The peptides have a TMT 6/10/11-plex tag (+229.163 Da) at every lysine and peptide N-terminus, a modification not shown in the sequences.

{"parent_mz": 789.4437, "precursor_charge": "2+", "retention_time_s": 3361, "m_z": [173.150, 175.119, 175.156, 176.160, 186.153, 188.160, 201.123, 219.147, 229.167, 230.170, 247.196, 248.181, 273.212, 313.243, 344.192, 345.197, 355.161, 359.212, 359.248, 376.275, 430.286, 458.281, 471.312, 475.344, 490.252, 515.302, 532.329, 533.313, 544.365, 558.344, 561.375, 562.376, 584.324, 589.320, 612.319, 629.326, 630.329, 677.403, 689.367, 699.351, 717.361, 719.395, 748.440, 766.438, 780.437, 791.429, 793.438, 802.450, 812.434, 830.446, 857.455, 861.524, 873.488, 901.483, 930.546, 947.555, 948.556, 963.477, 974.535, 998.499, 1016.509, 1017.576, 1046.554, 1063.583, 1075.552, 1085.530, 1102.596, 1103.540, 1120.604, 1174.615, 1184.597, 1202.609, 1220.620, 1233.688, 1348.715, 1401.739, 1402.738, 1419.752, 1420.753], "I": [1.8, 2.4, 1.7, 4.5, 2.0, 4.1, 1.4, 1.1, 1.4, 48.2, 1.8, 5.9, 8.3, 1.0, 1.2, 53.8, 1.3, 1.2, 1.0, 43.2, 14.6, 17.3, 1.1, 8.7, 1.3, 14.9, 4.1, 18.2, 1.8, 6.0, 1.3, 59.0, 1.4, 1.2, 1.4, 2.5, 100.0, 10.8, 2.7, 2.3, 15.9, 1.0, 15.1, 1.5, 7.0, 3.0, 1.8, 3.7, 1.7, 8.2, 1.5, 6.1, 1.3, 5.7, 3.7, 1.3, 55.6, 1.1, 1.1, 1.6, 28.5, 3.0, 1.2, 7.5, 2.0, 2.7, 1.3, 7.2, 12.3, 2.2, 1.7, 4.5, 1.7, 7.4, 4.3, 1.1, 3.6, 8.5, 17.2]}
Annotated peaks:
376.275	y1
475.344	y2
562.376	y3
677.403	y4
948.556	y7
1063.583	y8
515.302	b3
630.329	b4
901.483	b7
1016.509	b8
1103.540	b9
1202.609	b10
359.248	y1-NH3
544.365	y3-H2O
930.546	y7-H2O
1046.554	y8-NH3
612.319	b4-H2O
998.499	b8-H2O
1085.530	b9-H2O
1184.597	b10-H2O
873.488	a7
1075.552	a9
1174.615	a10
780.437	p-H2O++
230.170	tag ion
Candidate: SPTDGLTDSVK (prob. 0.99)
Modified residues: only the fixed ones | Monoisotopic mass: 1576.8714 Da | Cleavages seen: 6 of 10

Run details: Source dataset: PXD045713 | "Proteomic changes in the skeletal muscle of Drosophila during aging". The sample was taken from Drosophila melanogaster. Recorded for this sample: run type: fraction series; strain: w1118; material: thorax (skeletal muscle), male; mixed conditions: age 1 week and 8 weeks; fraction: 7. Protease: trypsin. Instrument and fragmentation method: Orbitrap Fusion, HCD.